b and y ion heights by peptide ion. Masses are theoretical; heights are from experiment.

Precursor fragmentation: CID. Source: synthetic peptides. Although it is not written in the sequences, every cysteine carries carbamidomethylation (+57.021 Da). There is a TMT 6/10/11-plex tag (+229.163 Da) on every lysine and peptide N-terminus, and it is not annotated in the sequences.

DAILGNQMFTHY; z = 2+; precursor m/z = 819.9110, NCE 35
- (319.140,25) "y2"
- (345.197,18) "b1"
- (413.681,2) "y6(2+)"
- (416.234,15) "b2"
- (420.188,15) "y3"
- (499.213,3) "y8(2+)"
- (529.318,33) "b3"
- (567.256,14) "y4"
- (612.298,2) "y10(2+)"
- (642.402,38) "b4"
- (647.816,5) "y11(2+)"
- (698.297,18) "y5"
- (699.424,19) "b5"
- (729.374,100) "b11(2+)"
- (813.467,7) "b6"
- (940.398,8) "y7"
- (941.525,40) "b7"
- (997.420,20) "y8"
- (1072.566,47) "b8"
- (1110.504,23) "y9"
- (1219.634,58) "b9"
- (1223.588,6) "y10"
- (1294.625,12) "y11"
- (1320.682,76) "b10"

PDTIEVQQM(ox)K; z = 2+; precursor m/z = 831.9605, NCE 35
- (376.276,15) "y1"
- (442.250,100) "b2"
- (523.311,8) "y2"
- (543.298,18) "b3"
- (651.370,13) "y3"
- (656.382,21) "b4"
- (779.428,23) "y4"
- (785.424,43) "b5"
- (878.497,20) "y5"
- (884.493,35) "b6"
- (1007.539,20) "y6"
- (1012.551,21) "b7"
- (1120.623,11) "y7"
- (1140.610,16) "b8"
- (1221.671,53) "y8"
- (1287.645,6) "b9"
- (1336.698,3) "y9"

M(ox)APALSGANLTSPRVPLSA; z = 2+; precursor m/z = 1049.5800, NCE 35
- (377.206,10) "b1"
- (387.224,5) "y4"
- (448.243,15) "b2"
- (486.292,2) "y5"
- (545.295,1) "b3"
- (577.830,1) "y11(2+)"
- (616.333,7) "b4"
- (642.393,2) "y6"
- (729.417,11) "b5"
- (739.446,42) "y7"
- (741.917,1) "y15(2+)"
- (777.436,2) "y16(2+)"
- (806.938,17) "b14(2+)"
- (816.449,8) "b6"
- (826.478,36) "y8"
- (856.472,12) "b15(2+)"
- (861.481,4) "y18(2+)"
- (873.470,6) "b7"
- (904.998,2) "b16(2+)"
- (927.526,21) "y9"
- (944.507,5) "b8"
- (961.540,19) "b17(2+)"
- (1005.056,6) "b18(2+)"
- (1058.550,4) "b9"
- (1154.653,16) "y11"
- (1171.634,8) "b10"
- (1225.690,8) "y12"
- (1272.682,9) "b11"
- (1282.711,33) "y13"
- (1359.714,13) "b12"
- (1369.743,52) "y14"
- (1482.828,17) "y15"
- (1553.865,6) "y16"
- (1612.868,1) "b14"
- (1650.917,100) "y17"
- (1711.936,4) "b15"
- (1721.954,31) "y18"

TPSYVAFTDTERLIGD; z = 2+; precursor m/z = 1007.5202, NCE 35
- (331.218,22) "b1"
- (428.271,1) "b2"
- (515.303,5) "b3"
- (573.336,20) "y5"
- (619.307,1) "y11(2+)"
- (668.841,1) "y12(2+)"
- (678.366,23) "b4"
- (702.378,2) "y6"
- (750.372,3) "y13(2+)"
- (777.434,39) "b5"
- (793.888,1) "y14(2+)"
- (799.407,29) "b12(2+)"
- (803.426,100) "y7"
- (842.415,14) "y15(2+)"
- (848.472,30) "b6"
- (855.949,16) "b13(2+)"
- (912.491,31) "b14(2+)"
- (918.453,14) "y8"
- (941.001,47) "b15(2+)"
- (995.540,8) "b7"
- (1019.500,12) "y9"
- (1096.588,8) "b8"
- (1166.569,22) "y10"
- (1211.615,71) "b9"
- (1237.606,43) "y11"
- (1312.662,2) "b10"
- (1336.674,16) "y12"
- (1441.705,8) "b11"
- (1499.738,5) "y13"
- (1586.770,3) "y14"
- (1683.822,82) "y15"
- (1823.974,4) "b14"

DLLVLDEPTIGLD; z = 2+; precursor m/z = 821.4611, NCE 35
- (304.150,8) "y3"
- (417.234,6) "y4"
- (571.365,12) "b3"
- (615.335,54) "y6"
- (670.434,69) "b4"
- (744.377,15) "y7"
- (783.518,29) "b5"
- (859.404,12) "y8"
- (898.545,25) "b6"
- (972.488,35) "y9"
- (1027.587,100) "b7"
- (1071.557,8) "y10"
- (1225.688,15) "b9"
- (1338.772,38) "b10"
- (1395.793,10) "b11"

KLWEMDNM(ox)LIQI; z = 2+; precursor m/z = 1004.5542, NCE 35
- (587.428,6) "b1"
- (631.354,15) "b6(2+)"
- (688.376,6) "b7(2+)"
- (700.512,5) "b2"
- (747.407,3) "y6"
- (761.894,24) "b8(2+)"
- (818.436,82) "b9(2+)"
- (862.434,5) "y7"
- (874.978,100) "b10(2+)"
- (886.591,4) "b3"
- (939.007,98) "b11(2+)"
- (1015.634,4) "b4"
- (1146.675,4) "b5"
- (1261.702,18) "b6"
- (1375.744,3) "b7"
- (1522.780,2) "b8"
- (1635.864,3) "b9"
- (1748.948,6) "b10"

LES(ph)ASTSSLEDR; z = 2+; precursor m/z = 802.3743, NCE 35
- (290.146,24) "y2"
- (343.254,16) "b1"
- (419.188,7) "y3"
- (447.712,2) "y8(2+)"
- (472.297,48) "b2"
- (532.273,8) "y4"
- (566.730,7) "y10(2+)"
- (619.305,17) "y5"
- (631.251,5) "y11(2+)"
- (639.295,4) "b3"
- (706.337,25) "y6"
- (710.332,9) "b4"
- (807.384,6) "y7"
- (894.416,37) "y8"
- (898.412,3) "b6"
- (965.453,100) "y9"
- (985.444,4) "b7"
- (1132.452,22) "y10"
- (1185.560,2) "b9"
- (1261.494,3) "y11"
- (1314.603,17) "b10"
- (1429.630,30) "b11"

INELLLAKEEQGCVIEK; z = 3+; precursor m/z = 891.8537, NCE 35
- (343.254,19) "b1"
- (359.239,3) "y4(2+)"
- (376.276,48) "y1"
- (457.297,16) "b2"
- (505.318,37) "y2"
- (531.794,1) "y7(2+)"
- (586.340,48) "b3"
- (596.316,1) "y8(2+)"
- (618.402,44) "y3"
- (677.447,51) "b8(2+)"
- (699.424,52) "b4"
- (717.471,28) "y4"
- (741.968,46) "b9(2+)"
- (806.490,62) "b10(2+)"
- (812.508,62) "b5"
- (839.466,43) "y10(2+)"
- (870.519,66) "b11(2+)"
- (874.984,29) "y11(2+)"
- (877.501,19) "y5"
- (899.030,14) "b12(2+)"
- (925.592,46) "b6"
- (931.526,59) "y12(2+)"
- (934.523,68) "y6"
- (979.045,65) "b13(2+)"
- (988.069,25) "y13(2+)"
- (996.629,29) "b7"
- (1028.579,58) "b14(2+)"
- (1044.611,72) "y14(2+)"
- (1062.582,33) "y7"
- (1085.121,59) "b15(2+)"
- (1109.132,22) "y15(2+)"
- (1149.643,75) "b16(2+)"
- (1166.153,100) "y16(2+)"
- (1191.624,29) "y8"
- (1320.667,22) "y9"
- (1353.887,5) "b8"
- (1482.930,4) "b9"
- (1611.972,5) "b10"
- (1677.925,5) "y10"
- (1740.031,1) "b11"
- (1748.962,4) "y11"
- (1957.083,3) "b13"

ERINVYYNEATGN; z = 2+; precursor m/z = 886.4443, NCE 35
- (291.130,2) "y3"
- (359.213,3) "b1"
- (362.167,2) "y4"
- (491.210,2) "y5"
- (502.790,6) "b6(2+)"
- (515.314,6) "b2"
- (584.322,9) "b7(2+)"
- (605.253,2) "y6"
- (628.398,7) "b3"
- (641.343,31) "b8(2+)"
- (705.864,92) "b9(2+)"
- (707.341,30) "y12(2+)"
- (741.383,100) "b10(2+)"
- (742.441,30) "b4"
- (768.316,6) "y7"
- (791.907,83) "b11(2+)"
- (820.418,81) "b12(2+)"
- (841.509,38) "b5"
- (931.379,4) "y8"
- (1004.573,20) "b6"
- (1167.636,16) "b7"
- (1281.679,6) "b8"
- (1410.721,9) "b9"
- (1413.676,3) "y12"
- (1481.759,7) "b10"
- (1582.806,1) "b11"

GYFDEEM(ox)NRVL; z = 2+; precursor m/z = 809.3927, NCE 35
- (584.769,1) "y9(2+)"
- (597.323,1) "b3"
- (648.350,1) "y5"
- (694.311,6) "b9(2+)"
- (712.350,14) "b4"
- (743.845,5) "b10(2+)"
- (777.392,100) "y6"
- (841.393,3) "b5"
- (906.435,8) "y7"
- (970.436,3) "b6"